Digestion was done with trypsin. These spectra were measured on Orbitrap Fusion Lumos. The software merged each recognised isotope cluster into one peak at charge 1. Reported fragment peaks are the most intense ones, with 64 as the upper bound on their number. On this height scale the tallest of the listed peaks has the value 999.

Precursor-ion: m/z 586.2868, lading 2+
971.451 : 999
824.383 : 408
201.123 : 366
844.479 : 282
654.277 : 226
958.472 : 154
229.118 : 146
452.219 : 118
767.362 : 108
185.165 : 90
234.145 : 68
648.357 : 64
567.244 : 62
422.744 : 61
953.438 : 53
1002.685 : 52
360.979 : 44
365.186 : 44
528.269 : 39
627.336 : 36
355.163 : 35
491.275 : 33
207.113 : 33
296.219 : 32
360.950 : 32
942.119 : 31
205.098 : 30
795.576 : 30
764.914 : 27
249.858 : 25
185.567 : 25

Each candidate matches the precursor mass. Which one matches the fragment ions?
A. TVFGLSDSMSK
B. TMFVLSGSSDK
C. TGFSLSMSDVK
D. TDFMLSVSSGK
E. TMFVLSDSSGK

A, sequence TVFGLSDSMSK.

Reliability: confident
Assignments: b2 201.123, int FG 205.098, y2 234.145, y3 365.186, y4 452.219, y5 567.244, y6 654.277, y7 767.362, y8 824.383, y9-H2O 953.438, y9 971.451